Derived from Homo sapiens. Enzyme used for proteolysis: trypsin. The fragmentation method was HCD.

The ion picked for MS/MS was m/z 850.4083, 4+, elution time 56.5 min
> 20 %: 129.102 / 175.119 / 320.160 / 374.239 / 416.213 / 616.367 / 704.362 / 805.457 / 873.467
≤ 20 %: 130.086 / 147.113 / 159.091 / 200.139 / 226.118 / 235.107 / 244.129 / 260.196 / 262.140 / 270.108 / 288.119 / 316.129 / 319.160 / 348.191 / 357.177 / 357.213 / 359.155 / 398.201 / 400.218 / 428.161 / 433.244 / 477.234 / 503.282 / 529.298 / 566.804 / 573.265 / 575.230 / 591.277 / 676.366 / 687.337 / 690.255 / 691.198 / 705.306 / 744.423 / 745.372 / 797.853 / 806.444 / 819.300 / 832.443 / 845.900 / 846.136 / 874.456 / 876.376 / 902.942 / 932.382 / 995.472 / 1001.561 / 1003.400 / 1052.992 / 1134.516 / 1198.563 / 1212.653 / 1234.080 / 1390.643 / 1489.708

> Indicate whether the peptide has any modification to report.
No, none.

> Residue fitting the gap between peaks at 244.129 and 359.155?
The match is aspartate (D): gap 115.026, residue mass 115.027.

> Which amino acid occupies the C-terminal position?
Lysine [K].

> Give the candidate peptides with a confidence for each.
KDDTDDEIAKYDGKWEVEEMKESKLPGDK
P(correct): 99%

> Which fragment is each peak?
y1-H2O+ = 129.102, y1-NH3+ = 130.086, y1+ = 147.113, Imm-W = 159.091, internal-AK = 200.139, b2-H2O+ = 226.118, b2+ = 244.129, y2+ = 262.140, internal-PGD = 270.108, b5++ = 288.119, internal-WE = 316.129, y3+ = 319.160, b3+ = 359.155, y4-H2O+ = 398.201, y4+ = 416.213, y5+ = 529.298, y10++ = 566.804, b5+ = 575.230, y12-NH3++ = 687.337, b6+ = 690.255, b12++ = 705.306, y7+ = 744.423, b7+ = 819.300, p-H2O++++ = 845.900, y8+ = 873.467, y15++ = 902.942, b8+ = 932.382, y9+ = 1001.561